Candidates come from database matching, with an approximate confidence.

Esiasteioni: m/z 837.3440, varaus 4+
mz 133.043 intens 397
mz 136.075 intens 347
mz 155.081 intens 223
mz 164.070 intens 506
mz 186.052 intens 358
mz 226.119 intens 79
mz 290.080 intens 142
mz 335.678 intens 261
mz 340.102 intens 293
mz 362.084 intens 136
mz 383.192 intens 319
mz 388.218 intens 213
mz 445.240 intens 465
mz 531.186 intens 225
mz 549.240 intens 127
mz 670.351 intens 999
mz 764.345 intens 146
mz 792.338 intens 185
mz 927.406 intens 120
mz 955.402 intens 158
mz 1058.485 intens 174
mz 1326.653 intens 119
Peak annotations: y_7 (670.351), y_5 (445.240), C(cam) immonium (133.043), Y immonium (136.075), int PGLD (383.192), y_7^2 (335.678), int PGSC(+57.02)E (531.186), int PG (155.081), y_4 (388.218), b_7 (792.338), y_10 (1058.485), b_8 (955.402), a_7 (764.345), int C(+57.02)E (290.080), b_5 (549.240), a_8 (927.406), int PQ (226.119)
Peptide: GYRGDGWYC(+57.02)EC(+57.02)SPGSC(+57.02)EPGLDC(+57.02)LPQGPSGK
Conf.: 0.60
Other possibilities: nothing close
Observed mass: 3345.347 Da

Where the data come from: Sample source (organism): Rattus norvegicus. Conditions of this sample: method: nanoLC-MS/MS, data-dependent acquisition, label-free. Digestion: trypsin.